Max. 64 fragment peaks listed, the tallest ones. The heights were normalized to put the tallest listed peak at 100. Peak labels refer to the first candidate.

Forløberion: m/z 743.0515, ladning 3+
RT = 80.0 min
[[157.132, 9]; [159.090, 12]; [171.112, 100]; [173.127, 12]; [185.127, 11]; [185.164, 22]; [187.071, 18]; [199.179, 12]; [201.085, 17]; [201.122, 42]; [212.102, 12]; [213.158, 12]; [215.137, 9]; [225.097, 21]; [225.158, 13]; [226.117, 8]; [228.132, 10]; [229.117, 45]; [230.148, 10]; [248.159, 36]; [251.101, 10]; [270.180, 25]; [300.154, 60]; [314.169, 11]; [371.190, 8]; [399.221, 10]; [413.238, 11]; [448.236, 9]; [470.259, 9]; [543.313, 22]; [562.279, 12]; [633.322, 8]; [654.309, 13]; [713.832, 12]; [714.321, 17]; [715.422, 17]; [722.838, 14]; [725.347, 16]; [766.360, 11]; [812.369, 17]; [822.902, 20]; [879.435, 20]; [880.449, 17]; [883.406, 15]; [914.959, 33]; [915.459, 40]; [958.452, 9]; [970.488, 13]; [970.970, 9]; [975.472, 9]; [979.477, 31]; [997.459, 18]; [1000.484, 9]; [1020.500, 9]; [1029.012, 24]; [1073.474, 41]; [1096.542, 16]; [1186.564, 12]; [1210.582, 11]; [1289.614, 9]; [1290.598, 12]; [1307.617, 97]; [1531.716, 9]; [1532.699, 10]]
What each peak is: no assignments
Matches: unassigned

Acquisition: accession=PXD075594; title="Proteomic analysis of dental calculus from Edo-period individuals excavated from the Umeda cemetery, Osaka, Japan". Experimental condition: organism: Homo sapiens; material: dental calculus (archaeological). Cleavage enzyme: trypsin. These are HCD spectra acquired on Q Exactive Plus.